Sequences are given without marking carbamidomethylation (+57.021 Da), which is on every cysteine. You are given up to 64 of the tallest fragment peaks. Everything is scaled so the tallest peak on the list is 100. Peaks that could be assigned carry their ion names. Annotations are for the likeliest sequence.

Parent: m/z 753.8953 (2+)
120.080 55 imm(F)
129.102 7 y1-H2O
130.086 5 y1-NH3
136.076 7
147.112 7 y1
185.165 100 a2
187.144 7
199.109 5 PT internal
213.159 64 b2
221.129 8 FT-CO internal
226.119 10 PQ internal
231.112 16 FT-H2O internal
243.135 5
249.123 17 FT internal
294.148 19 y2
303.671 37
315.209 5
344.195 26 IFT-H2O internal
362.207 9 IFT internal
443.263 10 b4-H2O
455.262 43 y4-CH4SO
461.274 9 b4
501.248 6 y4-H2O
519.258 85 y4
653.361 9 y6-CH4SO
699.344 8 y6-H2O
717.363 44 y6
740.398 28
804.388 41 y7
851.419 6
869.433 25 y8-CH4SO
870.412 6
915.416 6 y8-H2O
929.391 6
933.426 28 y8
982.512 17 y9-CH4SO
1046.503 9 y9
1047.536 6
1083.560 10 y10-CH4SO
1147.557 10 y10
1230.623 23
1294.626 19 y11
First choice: VIFTLESPTPQM[+15.9949]K - 0.99
Modified residues: oxidation on M12 | Elemental formula: C68H111N15O21S | Precursor error: -2.6 ppm | Bond coverage: 9 of 12 | Species: Streptococcus mutans | Observed mass: 1505.776 Da | Order not fixed by the main ion series: V1-I2, P8-T9, P10-Q11

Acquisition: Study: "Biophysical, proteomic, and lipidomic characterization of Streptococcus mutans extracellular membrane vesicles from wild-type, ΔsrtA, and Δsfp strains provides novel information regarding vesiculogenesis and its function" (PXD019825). Derived from Streptococcus mutans serotype C. Conditions of this sample: material: cytoplasmic membrane; medium: Terleckyj defined medium; genotype: wild type. Digestion: trypsin. Run on Q Exactive HF.